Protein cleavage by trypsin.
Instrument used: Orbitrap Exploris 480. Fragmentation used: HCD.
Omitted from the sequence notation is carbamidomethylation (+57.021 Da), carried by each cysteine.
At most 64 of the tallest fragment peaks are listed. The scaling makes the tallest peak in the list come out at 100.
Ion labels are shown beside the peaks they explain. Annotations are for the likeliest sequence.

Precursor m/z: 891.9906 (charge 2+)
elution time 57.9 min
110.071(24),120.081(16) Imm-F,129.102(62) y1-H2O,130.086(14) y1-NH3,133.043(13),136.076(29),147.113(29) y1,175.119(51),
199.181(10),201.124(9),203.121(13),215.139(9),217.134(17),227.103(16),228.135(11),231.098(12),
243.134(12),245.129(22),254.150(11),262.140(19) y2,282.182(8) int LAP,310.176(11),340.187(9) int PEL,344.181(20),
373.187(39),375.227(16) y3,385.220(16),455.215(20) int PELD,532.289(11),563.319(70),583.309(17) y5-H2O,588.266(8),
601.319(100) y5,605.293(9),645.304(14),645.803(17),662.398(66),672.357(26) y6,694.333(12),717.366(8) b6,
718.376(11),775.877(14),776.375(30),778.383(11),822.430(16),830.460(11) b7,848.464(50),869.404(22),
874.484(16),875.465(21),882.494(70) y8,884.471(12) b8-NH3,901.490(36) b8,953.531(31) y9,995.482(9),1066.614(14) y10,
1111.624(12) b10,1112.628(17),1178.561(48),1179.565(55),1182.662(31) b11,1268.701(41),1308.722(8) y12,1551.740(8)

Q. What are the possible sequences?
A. {"KFAQNQLAPLAPELDK": "secure"}